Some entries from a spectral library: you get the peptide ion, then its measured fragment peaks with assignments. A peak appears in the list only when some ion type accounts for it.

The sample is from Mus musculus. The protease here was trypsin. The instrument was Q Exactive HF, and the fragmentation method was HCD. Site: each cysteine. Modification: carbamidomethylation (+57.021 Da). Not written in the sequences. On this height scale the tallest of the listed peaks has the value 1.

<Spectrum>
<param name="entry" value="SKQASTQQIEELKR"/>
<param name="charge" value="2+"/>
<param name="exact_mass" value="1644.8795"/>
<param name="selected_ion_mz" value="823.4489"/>
<mz>1231.650 175.119 1302.695 814.927 707.373 216.134 915.531 814.430 344.195 545.342 674.384 415.230 1430.754 787.457 1144.628 1043.568 198.123 779.927</mz>
<y>1.00 0.93 0.88 0.84 0.77 0.66 0.54 0.52 0.45 0.42 0.36 0.36 0.34 0.28 0.25 0.25 0.24 0.20</y>
<annotation>"y10" "y1" "y11" "parent-17(2+)" "y12-17(2+)" "b2" "y7" "parent-18(2+)" "b3" "y4" "y5" "b4" "y12" "y6" "y9" "y8" "b2-18" "y13(2+)"</annotation>
</Spectrum>
Estimated confidence: 99%

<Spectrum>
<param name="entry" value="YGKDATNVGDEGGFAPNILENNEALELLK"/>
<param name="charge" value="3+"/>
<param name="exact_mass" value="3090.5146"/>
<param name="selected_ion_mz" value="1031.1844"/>
<mz>1285.700 1172.616 1482.649 1609.880 212.103 1043.575 325.187 805.447 849.412 1398.797 686.445 1411.605 929.528 615.409 260.195 502.321 373.282 1155.595 1264.543 1592.869 1154.590 815.483 1464.648 1021.455 1512.820 733.316 1466.619 438.269 636.293 283.140 1150.510 1465.626 535.250 567.312 750.341 832.389</mz>
<y>1.00 0.91 0.79 0.79 0.74 0.60 0.42 0.33 0.26 0.22 0.20 0.19 0.18 0.17 0.16 0.16 0.15 0.14 0.14 0.14 0.14 0.13 0.13 0.13 0.12 0.11 0.11 0.11 0.10 0.10 0.10 0.10 0.10 0.10 0.10 0.09</y>
<annotation>"y11" "y10" "b15" "y14" "int PN" "y9" "int PNI" "y14(2+)" "b8" "y12" "y6" "b14" "y8" "y5" "y2" "y4" "y3" "y10-17" "b13" "y14-17" "y10-18" "y7" "b15-18" "b10" "y13" "b7-17" "b15-17 isotope" "int PNIL" "b6" "int APN" "b11" "b15-17" "b5" "int PNILE" "b7" "b8-17"</annotation>
</Spectrum>
Estimated confidence: 90%